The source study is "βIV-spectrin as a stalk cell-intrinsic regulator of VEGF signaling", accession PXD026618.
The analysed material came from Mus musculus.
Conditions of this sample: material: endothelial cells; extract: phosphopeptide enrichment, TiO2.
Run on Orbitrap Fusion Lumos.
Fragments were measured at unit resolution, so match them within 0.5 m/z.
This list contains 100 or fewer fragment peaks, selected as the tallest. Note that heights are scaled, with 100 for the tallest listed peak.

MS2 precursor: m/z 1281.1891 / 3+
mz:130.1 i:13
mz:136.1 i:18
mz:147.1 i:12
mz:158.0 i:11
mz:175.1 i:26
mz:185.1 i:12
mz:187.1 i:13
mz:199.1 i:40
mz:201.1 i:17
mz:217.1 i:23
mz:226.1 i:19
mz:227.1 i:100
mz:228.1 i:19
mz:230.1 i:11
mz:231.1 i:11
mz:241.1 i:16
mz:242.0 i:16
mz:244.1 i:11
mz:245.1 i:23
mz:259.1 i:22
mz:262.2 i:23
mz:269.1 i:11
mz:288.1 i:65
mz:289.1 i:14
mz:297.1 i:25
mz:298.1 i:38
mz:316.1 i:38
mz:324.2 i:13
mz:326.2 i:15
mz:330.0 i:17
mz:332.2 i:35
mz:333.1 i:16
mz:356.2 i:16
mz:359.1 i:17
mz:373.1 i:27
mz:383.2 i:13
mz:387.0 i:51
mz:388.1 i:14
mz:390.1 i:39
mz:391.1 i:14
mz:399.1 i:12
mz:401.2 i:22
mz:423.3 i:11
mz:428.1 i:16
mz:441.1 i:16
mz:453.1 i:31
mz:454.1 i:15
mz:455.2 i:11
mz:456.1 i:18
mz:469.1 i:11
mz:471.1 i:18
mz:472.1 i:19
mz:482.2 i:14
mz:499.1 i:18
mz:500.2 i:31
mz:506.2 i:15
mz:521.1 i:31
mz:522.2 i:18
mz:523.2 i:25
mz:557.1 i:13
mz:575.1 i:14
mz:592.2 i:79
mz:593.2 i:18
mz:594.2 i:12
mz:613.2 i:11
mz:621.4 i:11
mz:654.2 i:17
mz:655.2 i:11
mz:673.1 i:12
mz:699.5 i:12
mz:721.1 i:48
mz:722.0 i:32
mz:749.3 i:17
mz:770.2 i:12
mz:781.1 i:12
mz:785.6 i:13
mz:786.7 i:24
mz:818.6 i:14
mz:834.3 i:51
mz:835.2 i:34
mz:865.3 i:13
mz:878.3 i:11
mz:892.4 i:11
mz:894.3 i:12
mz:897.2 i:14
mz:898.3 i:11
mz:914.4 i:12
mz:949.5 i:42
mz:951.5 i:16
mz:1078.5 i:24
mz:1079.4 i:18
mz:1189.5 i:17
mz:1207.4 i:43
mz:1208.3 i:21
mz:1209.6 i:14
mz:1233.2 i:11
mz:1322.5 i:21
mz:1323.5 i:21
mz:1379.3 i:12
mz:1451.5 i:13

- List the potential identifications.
  1. VTDALPEPEPAGAMAAS[+79.9663]EEGEEEEDEEDLEAMQSR, confident, 99%

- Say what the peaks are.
  y5 592.2
a3 288.1
b4 387.0
y7 834.3
y6 721.1
y10 1207.4
y8 949.5
y3 390.1
b3 316.1
b3-H2O 298.1
y7 isotope 835.2
b5 500.2
y4 521.1
y3-NH3 373.1
y1 175.1
y9 1078.5
y2 262.2
y11 isotope 1323.5
y10 isotope 1208.3
y11 1322.5
y5 isotope 593.2
y9 isotope 1079.4
b2 201.1
y10-H2O 1189.5
a4 359.1
b5-H2O 482.2
y3 isotope 391.1
b4 isotope 388.1
y12 1451.5
y1-NH3 158.0

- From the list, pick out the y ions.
  y1, y2, y3, y4, y5, y6, y7, y8, y9, y10, y11 and y12.

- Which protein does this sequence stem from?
  Charged multivesicular body protein 3 (Chmp3, Q9CQ10), residues 184 to 218.

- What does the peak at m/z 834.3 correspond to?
  You are looking at y7 at m/z 834.3, which corresponds to the last 7 residues (LEAMQSR), charge 1+.

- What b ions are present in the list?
  b2, b3, b4 and b5.